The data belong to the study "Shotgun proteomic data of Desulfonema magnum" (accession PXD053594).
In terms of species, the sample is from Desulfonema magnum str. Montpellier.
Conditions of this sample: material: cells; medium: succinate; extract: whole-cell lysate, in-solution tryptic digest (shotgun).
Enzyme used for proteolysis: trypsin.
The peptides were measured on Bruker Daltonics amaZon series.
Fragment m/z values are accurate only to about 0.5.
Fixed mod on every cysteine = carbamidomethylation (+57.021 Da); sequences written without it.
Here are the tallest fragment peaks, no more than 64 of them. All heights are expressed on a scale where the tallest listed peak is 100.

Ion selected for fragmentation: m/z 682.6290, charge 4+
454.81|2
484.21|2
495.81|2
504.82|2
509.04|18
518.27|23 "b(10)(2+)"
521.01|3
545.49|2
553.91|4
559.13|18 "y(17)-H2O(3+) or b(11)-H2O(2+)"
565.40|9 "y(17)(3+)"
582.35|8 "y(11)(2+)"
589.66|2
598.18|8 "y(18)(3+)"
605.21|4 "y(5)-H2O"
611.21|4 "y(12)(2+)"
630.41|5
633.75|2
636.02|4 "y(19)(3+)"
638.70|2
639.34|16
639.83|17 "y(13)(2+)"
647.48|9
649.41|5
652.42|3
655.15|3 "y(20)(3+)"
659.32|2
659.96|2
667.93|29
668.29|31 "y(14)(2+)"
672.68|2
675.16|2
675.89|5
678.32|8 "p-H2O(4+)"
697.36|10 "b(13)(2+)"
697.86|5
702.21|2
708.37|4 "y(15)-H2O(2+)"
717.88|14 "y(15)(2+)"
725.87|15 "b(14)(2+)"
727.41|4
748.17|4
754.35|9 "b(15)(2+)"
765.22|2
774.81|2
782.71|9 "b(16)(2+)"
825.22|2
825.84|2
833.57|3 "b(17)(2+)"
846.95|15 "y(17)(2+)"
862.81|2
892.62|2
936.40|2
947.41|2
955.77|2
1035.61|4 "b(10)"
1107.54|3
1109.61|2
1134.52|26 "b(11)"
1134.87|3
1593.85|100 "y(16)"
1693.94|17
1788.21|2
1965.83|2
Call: ATHLENVGNVVCVGGGTGVAVLHPITR [99%]
Chemical formula: C117H195N37O36S; Matched intensity: 66%; Bond coverage: 11 of 26; Source protein: Oxidoreductase domain-containing protein (dnm_073740, A0A975BTD4); Residues: 93-119; Observed mass: 2726.487 Da